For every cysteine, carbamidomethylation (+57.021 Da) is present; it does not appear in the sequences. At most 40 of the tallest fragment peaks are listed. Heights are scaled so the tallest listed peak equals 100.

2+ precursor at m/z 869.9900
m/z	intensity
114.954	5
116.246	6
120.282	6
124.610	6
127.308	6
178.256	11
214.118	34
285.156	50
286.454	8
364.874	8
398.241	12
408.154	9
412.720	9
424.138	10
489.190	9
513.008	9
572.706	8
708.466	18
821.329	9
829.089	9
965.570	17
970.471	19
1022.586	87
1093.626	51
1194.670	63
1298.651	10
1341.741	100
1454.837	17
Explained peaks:
708.466  y(6)
965.570  y(8)
1022.586  y(9)
1093.626  y(10)
1194.670  y(11)
1341.741  y(12)
1454.837  y(13)
214.118  b(2)
285.156  b(3)
398.241  b(4)
Candidate sequences:
  NVAIFTAGQESPIILR[+10.0083] (99%)
Elemental formula: C72[13C]6H129N17[15N]4O23; Calculated mass: 1737.9653 Da; Error: +0.1 ppm; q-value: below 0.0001; Protein: E3 ubiquitin-protein ligase UBR5 (UBR5, O95071); Location: 798-813; Order taken from the database: N1-V2, Q9-E10, S11-R16

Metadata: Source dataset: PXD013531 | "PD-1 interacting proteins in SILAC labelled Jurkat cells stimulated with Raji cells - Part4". The biological source of the sample is Homo sapiens. Protease: trypsin. Mass spectrometer: Orbitrap Fusion Lumos. The software merged each recognised isotope cluster into one peak at charge 1.